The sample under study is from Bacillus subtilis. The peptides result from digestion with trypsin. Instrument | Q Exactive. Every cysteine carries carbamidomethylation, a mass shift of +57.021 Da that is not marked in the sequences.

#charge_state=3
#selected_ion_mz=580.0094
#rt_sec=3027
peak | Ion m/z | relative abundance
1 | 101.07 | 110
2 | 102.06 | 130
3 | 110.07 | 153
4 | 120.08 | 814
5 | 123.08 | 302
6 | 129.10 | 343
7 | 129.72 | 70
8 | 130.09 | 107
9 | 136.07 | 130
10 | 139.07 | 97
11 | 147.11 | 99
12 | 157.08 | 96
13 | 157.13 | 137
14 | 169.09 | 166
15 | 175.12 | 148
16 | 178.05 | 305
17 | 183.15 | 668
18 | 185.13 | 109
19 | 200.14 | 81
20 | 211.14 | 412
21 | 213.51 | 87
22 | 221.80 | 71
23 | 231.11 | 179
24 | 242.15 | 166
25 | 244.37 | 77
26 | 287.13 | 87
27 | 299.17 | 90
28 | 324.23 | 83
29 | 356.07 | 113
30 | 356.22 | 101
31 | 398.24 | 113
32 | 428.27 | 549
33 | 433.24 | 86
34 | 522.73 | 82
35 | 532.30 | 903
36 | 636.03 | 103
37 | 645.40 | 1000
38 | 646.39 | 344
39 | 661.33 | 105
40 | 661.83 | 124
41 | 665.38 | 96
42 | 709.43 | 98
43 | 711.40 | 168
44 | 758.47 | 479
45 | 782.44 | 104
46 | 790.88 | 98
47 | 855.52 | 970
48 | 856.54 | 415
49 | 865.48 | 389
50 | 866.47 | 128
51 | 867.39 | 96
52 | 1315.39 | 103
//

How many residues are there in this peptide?
17 residues long.

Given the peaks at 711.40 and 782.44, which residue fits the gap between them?
Gap 71.04: alanine (A), residue mass 71.04.

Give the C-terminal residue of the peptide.
Lysine, K.

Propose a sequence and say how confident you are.
VGLQIAEATPLIGTQVK, firm

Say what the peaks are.
- immonium Q, 101.07
- immonium E, 102.06
- a2+, 129.10
- y1-NH3+, 130.09
- y1+, 147.11
- int(IA-CO), 157.13
- int(PL-CO), 183.15
- int(IA), 185.13
- int(PL), 211.14
- int(LQ), 242.15
- int(GLQ), 299.17
- int(PLI), 324.23
- b4+, 398.24
- y8++, 428.27
- y5+, 532.30
- y6+, 645.40
- b7+, 711.40
- y7+, 758.47
- b8+, 782.44
- y8+, 855.52
- b9-H2O+, 865.48
- b9-NH3+, 866.47

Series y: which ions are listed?
y1, y5, y6, y7 and y8.

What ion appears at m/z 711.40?
m/z 711.40 represents b7+, namely the first 7 residues (VGLQIAE), charge 1+.

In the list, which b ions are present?
b4, b7 and b8.